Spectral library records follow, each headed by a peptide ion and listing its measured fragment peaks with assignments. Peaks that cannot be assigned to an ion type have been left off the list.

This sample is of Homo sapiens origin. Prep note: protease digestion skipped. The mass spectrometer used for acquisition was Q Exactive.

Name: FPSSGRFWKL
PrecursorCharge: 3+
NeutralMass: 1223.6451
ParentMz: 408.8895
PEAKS
132.10; 5 y(1) / 157.10; 7 int(PS-CO) / 185.09; 5 int(PS) / 217.13; 5 a(2) / 260.20; 5 y(2) / 481.77; 2 y(8)-H2O(2+) /
482.26; 4 y(8)-NH3(2+) / 632.31; 3 b(6) / 806.46; 5 y(6) / 893.50; 28 y(7) / 963.50; 3 y(8)-NH3 / 980.53; 80 y(8) /
1060.56; 10 y(9)-NH3 / 1077.58; 100 y(9)
//
Chance of being right: 0.99

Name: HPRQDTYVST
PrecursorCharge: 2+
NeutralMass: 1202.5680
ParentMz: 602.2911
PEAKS
120.06; 5 y(1) / 136.08; 6 Y immonium / 189.09; 9 y(2)-H2O / 207.10; 10 y(2) / 254.16; 4 int(PR) / 634.31; 5 b(5) /
717.34; 6 b(6)-H2O / 735.35; 17 b(6) / 880.40; 15 b(7)-H2O / 898.41; 100 b(7) / 979.47; 5 b(8)-H2O / 997.48; 57 b(8) /
1066.52; 39 y(9) / 1084.52; 20 b(9)
//
Chance of being right: 0.99

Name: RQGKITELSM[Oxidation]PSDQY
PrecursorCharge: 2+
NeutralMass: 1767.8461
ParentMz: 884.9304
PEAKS
244.09; 4 int(DQ) / 292.13; 4 y(2)-H2O / 293.11; 5 y(2)-NH3 / 300.12; 5 int(PSD) / 310.14; 4 y(2) / 428.18; 12 int(PSDQ) /
583.37; 9 b(5) / 592.23; 5 y(5)-NH3 / 609.25; 54 y(5) / 756.28; 4 y(6) / 813.46; 13 b(7) / 876.42; 4 parent-NH3(2+) /
926.54; 18 b(8) / 1013.57; 19 b(9) / 1096.61; 31 b(10)-CH4SO / 1142.58; 3 b(10)-H2O / 1160.61; 63 b(10) / 1395.72; 20 b(13)-CH4SO /
1441.71; 6 b(13)-H2O / 1459.72; 36 b(13) / 1523.78; 15 b(14)-CH4SO / 1569.75; 4 b(14)-H2O / 1587.79; 17 b(14) / 1768.85; 100 parent
//
Chance of being right: 0.99

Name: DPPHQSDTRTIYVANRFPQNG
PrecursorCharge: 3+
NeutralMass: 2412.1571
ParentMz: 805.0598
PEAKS
185.09; 3 a(2) / 213.09; 1 b(2) / 235.12; 2 int(PH) / 662.29; 4 b(6) / 766.72; 2 y(20)(3+) / 903.45; 2 y(8) /
1101.05; 1 y(19)(2+) / 1165.57; 2 y(10) / 1636.85; 29 y(14) / 1838.90; 11 y(16) / 1966.97; 16 y(17) / 2104.04; 34 y(18) /
2183.06; 4 y(19)-H2O / 2201.09; 43 y(19) / 2280.11; 9 y(20)-H2O / 2298.14; 100 y(20)
//
Chance of being right: 0.99

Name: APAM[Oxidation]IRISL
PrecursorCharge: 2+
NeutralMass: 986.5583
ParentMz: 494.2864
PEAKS
132.10; 2 y(1) / 141.10; 16 a(2) / 169.10; 14 b(2) / 219.13; 3 y(2) / 240.13; 3 b(3) / 316.13; 3 int(PAM[Oxidation]) /
387.17; 2 b(4) / 428.74; 2 b(8)(2+) / 488.32; 5 y(4) / 585.32; 3 int(PAM[Oxidation]IR) / 601.40; 12 y(5) / 656.35; 4 b(6) /
684.44; 10 y(6)-CH4SO / 698.40; 4 int(PAM[Oxidation]IRI) / 741.44; 2 a(7) / 748.43; 19 y(6) / 755.48; 25 y(7)-CH4SO / 769.44; 3 b(7) /
801.46; 1 y(7)-H2O / 819.48; 50 y(7) / 852.53; 28 y(8)-CH4SO / 856.47; 1 b(8) / 898.51; 3 y(8)-H2O / 916.53; 100 y(8) /
987.56; 27 parent
//
Chance of being right: 0.99